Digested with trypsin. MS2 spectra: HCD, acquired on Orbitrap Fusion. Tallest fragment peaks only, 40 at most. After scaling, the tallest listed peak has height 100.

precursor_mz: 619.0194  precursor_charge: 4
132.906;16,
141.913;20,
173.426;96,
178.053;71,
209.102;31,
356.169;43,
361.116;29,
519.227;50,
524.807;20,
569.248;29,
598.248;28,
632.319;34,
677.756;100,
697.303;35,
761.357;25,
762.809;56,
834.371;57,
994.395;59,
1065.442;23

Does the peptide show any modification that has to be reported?
Yes, as follows: carbamidomethylation on C11, carbamidomethylation on C14 and carbamidomethylation on C18.

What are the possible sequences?
AHFYLESTGIC(cam)EAC(cam)HQSC(cam)FR [0.99]

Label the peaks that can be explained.
ion	m/z
b2	209.102
b3	356.169
int(C(cam)EA)	361.116
b4	519.227
y4	569.248
b5	632.319
y10(2+)	677.756
y5	697.303
b6	761.357
y12(2+)	762.809
y6	834.371
y7	994.395
y8	1065.442

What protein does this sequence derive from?
Extracellular matrix organizing protein FRAS1 (FRAS1, Q86XX4), residues 701 to 720.

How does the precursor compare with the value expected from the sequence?
Calculated m/z: 619.0175; error: +3.1 ppm.

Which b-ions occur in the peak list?
b2, b3, b4, b5 and b6.

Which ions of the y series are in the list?
y4, y5, y6, y7, y8, y10 and y12.